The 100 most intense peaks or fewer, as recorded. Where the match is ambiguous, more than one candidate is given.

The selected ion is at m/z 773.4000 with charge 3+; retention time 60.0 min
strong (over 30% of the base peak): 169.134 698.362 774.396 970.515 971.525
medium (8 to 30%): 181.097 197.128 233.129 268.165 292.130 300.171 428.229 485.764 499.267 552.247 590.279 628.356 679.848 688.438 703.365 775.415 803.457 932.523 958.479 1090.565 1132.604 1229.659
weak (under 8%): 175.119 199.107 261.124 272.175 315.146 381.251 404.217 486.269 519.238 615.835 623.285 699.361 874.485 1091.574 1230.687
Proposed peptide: LWQAQAPYYQVPVALADEAGK (0.99)
Error: +1.7 ppm; Share of listed intensity explained: 65%; Backbone bonds with an ion: 10 of 20; Protein: Aminoacyl peptidase (CCNA_02753, A0A0H3C9W9); Taxon: Caulobacter vibrioides; Precursor neutral mass: 2317.178 Da
Assignments: int(VP-CO) = 169.134 | int(VP) = 197.128 | int(PY-CO) = 233.129 | int(PY) = 261.124 | int(PVA) = 268.165 | a2+ = 272.175 | int(YQ) = 292.130 | b2+ = 300.171 | int(WQ) = 315.146 | int(PVAL) = 381.251 | y4+ = 404.217 | b3+ = 428.229 | y10++ = 485.764 | y10++ isotope = 486.269 | b4+ = 499.267 | y5+ = 519.238 | int(PYYQ) = 552.247 | y6+ = 590.279 | b6+ = 698.362 | b6+ isotope = 699.361 | y7+ = 703.365 | b8+ = 958.479 | y10+ = 970.515 | y10+ isotope = 971.525

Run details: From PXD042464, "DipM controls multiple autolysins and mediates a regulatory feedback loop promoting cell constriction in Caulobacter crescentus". Organism of origin: Caulobacter vibrioides. Cleavage enzyme: trypsin. The mass spectrometer used was Q Exactive Plus, with HCD as the fragmentation method.